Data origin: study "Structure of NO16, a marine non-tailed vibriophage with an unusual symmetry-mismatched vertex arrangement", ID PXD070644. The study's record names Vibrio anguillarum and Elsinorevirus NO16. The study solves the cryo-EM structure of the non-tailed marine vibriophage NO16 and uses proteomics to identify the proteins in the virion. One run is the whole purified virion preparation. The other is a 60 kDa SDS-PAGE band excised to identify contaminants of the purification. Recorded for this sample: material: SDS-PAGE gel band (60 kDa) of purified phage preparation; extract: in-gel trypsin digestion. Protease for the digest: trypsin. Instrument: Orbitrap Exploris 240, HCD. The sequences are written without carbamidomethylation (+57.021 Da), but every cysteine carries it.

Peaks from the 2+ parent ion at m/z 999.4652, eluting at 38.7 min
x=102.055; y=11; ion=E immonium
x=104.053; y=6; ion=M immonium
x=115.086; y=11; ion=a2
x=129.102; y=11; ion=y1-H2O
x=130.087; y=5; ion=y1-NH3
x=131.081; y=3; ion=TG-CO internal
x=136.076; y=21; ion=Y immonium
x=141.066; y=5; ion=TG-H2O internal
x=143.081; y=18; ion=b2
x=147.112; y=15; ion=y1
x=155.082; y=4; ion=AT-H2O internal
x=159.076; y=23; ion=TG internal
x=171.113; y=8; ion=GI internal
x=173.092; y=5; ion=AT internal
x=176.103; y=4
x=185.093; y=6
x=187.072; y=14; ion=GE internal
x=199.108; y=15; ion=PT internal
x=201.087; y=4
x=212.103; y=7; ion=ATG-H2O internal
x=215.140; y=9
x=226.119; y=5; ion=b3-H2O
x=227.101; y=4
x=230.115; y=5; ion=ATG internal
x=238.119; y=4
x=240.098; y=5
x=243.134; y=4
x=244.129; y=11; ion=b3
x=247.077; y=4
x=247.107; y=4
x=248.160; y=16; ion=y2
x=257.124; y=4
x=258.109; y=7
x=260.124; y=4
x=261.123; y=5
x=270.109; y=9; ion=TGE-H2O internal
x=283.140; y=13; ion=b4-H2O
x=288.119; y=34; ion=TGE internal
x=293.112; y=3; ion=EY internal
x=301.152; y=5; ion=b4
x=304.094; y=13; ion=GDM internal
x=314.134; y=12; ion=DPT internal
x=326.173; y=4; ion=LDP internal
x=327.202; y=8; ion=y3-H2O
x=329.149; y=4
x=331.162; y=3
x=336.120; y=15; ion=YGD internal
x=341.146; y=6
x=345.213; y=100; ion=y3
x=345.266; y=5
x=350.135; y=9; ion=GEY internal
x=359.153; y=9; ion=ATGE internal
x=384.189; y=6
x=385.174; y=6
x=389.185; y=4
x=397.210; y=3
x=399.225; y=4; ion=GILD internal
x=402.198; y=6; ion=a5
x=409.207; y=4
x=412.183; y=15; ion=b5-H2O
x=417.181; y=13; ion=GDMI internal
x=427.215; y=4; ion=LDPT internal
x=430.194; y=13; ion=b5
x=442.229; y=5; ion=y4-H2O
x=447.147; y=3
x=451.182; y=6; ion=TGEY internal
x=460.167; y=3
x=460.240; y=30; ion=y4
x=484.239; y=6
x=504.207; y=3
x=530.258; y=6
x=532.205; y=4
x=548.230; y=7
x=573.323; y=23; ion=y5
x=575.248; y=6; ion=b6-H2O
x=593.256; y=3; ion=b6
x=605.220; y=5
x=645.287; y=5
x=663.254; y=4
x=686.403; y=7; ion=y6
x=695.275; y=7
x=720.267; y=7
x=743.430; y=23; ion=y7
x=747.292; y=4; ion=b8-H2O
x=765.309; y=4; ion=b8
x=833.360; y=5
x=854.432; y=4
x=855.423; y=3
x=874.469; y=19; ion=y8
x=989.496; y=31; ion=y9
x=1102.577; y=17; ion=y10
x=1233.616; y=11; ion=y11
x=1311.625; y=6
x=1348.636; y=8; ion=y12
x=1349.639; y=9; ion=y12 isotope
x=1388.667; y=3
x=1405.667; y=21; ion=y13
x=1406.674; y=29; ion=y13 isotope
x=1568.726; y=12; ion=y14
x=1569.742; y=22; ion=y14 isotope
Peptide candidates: {"AATGEYGDMIDMGILDPTK": "near certain"}
Molecular formula: C85H136N20O31S2
Intensity explained: 81%
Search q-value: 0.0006
Organism: Vibrio anguillarum